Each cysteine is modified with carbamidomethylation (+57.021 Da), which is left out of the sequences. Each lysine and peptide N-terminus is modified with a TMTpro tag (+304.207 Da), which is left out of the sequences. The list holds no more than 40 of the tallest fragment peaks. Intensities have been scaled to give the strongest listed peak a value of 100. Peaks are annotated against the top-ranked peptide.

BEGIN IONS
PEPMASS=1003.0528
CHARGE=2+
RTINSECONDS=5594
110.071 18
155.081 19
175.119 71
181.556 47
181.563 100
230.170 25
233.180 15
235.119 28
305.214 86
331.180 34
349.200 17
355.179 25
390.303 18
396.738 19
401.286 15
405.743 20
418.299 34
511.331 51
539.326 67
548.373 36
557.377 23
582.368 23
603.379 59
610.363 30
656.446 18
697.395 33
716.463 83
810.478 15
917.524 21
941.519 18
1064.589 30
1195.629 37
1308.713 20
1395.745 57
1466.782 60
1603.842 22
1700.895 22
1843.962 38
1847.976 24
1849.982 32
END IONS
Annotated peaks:
imm. H: 110.071
y1: 175.119
intact tag: 305.214
y3: 401.286
a2: 511.331
b2: 539.326
y5: 557.377
a3: 582.368
b3: 610.363
y6: 656.446
b4: 697.395
b5: 810.478
y8: 917.524
b6: 941.519
y9: 1064.589
y10: 1195.629
y11: 1308.713
y12: 1395.745
y13: 1466.782
y14: 1603.842
Proposed sequence: PHASIMFCTVGVLLR (secure, 99%)
Modifications: only the fixed ones | Chemical formula: C84[13C]7H150N22[15N]2O22S2 | Calculated mass: 2004.0973 Da | Error: -3.1 ppm | Matched intensity: 51% | Protein: ATP-dependent RNA helicase A (DHX9, Q08211) | Protein positions: 482-496 | Observed mass: 2004.091 Da | Residues the ladder does not order: C8-T9, G11-V12

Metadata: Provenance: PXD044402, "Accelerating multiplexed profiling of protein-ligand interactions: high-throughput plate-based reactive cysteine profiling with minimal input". Biological source: Homo sapiens. Sample details: strain: HEK293T; material: cell lysate; extract: DBIA-labelled cysteine peptides, streptavidin enrichment. The sample was digested using trypsin. Fragmentation by HCD; spectra measured on Orbitrap Eclipse.